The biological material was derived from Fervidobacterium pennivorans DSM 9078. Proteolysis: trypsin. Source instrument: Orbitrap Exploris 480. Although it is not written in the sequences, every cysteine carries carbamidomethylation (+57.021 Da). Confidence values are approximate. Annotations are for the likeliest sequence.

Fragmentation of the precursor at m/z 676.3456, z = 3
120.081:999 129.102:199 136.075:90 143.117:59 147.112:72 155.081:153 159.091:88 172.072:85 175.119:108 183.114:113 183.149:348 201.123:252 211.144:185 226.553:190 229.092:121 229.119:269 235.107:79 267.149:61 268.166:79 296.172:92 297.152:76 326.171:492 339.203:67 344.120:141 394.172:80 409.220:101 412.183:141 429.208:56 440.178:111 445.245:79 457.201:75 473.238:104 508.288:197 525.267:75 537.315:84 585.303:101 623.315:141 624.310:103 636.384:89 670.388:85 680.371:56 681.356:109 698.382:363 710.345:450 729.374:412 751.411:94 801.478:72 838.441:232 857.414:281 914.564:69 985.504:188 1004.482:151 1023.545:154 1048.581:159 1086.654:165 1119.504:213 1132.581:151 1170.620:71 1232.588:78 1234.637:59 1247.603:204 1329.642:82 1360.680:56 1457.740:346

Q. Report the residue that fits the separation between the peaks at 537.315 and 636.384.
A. gap=99.069; residue=valine (V); residue mass=99.068

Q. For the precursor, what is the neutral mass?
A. A neutral mass of 2026.015 Da follows from (m/z − 1.00728) × 3.

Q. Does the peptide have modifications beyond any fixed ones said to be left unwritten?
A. Nope.

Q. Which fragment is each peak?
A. 147.11 -> y1 | 537.32 -> y4 | 636.38 -> y5 | 751.41 -> y6 | 838.44 -> y7 | 985.50 -> y8 | 1132.58 -> y9 | 1247.60 -> y10 | 624.31 -> y10++ | 1360.68 -> y11 | 1457.74 -> y12 | 729.37 -> y12++ | 229.12 -> b2 | 457.20 -> b5 | 129.10 -> y1-H2O | 440.18 -> b5-NH3 | 201.12 -> a2 | 429.21 -> a5 | 229.09 -> GNG internal | 268.17 -> GIP internal | 326.17 -> PLD internal | 344.12 -> DGNG internal | 473.24 -> PLDF internal | 120.08 -> imm F | 136.08 -> imm Y

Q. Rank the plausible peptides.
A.
1) LDGNGIPLDFFSDVYARK, 0.99

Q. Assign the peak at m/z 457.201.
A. The ion b5 gives the peak at m/z 457.201; it corresponds to the first 5 residues (LDGNG), charge 1+.

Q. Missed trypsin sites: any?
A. 1, after R17.

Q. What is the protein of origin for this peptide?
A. ABC-type dipeptide transport system, periplasmic component (Ferpe_0761, H9UBI5), residues 358 to 375.

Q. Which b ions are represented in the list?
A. b2 and b5.